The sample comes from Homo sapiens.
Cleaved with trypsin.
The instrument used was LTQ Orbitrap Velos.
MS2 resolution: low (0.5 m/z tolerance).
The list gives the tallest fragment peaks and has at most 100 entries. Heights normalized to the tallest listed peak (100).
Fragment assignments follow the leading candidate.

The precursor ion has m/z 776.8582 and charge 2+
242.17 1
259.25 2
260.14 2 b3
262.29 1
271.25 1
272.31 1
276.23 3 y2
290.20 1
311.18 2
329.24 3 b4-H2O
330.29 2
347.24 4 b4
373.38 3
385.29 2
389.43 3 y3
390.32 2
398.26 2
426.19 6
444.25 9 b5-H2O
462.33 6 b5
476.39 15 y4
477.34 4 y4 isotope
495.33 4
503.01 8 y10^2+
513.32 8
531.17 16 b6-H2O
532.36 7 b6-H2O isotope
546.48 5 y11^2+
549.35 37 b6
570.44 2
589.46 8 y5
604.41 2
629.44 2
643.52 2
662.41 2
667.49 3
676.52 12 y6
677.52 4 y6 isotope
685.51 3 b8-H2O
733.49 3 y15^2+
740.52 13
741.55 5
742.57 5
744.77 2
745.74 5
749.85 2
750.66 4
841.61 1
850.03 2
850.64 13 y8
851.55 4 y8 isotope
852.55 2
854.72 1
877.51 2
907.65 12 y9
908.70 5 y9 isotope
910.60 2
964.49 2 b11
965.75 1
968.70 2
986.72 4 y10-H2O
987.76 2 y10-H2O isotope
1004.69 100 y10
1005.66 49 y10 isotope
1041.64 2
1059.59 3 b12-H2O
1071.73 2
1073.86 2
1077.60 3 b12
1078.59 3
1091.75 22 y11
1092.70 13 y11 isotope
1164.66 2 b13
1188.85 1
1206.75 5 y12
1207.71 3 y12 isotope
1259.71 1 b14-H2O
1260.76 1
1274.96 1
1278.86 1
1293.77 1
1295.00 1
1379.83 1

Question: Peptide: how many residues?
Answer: Residues: 16.

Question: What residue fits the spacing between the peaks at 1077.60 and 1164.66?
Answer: The spacing of 87.06 matches serine (S), whose residue mass is 87.03.

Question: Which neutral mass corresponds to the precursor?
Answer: 1551.702 Da; that is (m/z − 1.00728) times 2.

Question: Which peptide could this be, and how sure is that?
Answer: SGDSDSPGSSSLSLTR (confidence 99%)